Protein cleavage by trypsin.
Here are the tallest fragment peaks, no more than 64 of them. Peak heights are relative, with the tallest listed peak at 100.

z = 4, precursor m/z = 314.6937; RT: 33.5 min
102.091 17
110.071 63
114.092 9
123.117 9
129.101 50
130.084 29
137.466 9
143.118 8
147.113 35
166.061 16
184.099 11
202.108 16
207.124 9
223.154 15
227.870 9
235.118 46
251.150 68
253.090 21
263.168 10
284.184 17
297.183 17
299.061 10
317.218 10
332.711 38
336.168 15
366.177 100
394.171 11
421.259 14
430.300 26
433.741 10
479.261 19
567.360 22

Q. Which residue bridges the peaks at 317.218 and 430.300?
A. The difference is 113.082, which corresponds to leucine or isoleucine (L/I), residue mass 113.084.

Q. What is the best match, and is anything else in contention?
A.
1) LHDILPHLGIK, 0.99

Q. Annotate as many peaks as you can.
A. 110.071 -> Imm-H | 129.101 -> y1-H2O | 130.084 -> y1-NH3 | 147.113 -> y1 | 207.124 -> int(PH-CO) | 223.154 -> a2 | 235.118 -> int(PH) | 251.150 -> b2 | 284.184 -> y5++ | 317.218 -> y3 | 332.711 -> y6++ | 366.177 -> b3 | 430.300 -> y4 | 479.261 -> b4 | 567.360 -> y5

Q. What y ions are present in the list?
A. y1, y3, y4, y5 and y6.

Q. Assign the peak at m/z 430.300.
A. Peak at m/z 430.300, assigned y4: the last 4 residues (LGIK), charge 1+.